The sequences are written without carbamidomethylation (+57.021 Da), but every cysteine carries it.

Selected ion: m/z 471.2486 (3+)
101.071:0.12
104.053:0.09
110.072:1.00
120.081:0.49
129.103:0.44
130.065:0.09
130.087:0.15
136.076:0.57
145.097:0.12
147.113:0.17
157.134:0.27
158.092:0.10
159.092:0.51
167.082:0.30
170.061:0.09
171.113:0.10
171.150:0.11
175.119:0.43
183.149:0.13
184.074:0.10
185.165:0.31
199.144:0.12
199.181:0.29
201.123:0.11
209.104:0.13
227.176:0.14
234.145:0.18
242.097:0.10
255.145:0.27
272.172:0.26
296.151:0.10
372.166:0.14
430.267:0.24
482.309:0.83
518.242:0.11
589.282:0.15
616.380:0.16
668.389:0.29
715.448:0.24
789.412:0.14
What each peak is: 101.071 a1; 104.053 immonium M; 110.072 immonium H; 136.076 immonium Y; 158.092 y1-17; 159.092 immonium W; 175.119 y1; 209.104 internal AH; 242.097 b2-18; 255.145 y2-17; 272.172 y2; 372.166 internal YAH; 482.309 y4; 518.242 b4-18; 589.282 b5-18; 668.389 y5
Sequences that fit:
1) QMIYAHWPIPR - very likely, 90%
Chemical formula: C67H98N18O14S
Calculated monoisotopic mass: 1410.7231 Da
Bond coverage: 4 of 10

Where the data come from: The origin of the sample is Neurospora crassa. Sample details: strain: FGSC 2489; genotype: wild type; medium: Vogel's salts, pre-grown on 2% sucrose; treatment: D-galacturonic acid + L-rhamnose; dose: 1 mM each; time: 2 minute. Digestion was done with trypsin. Acquisition instrument: Q Exactive.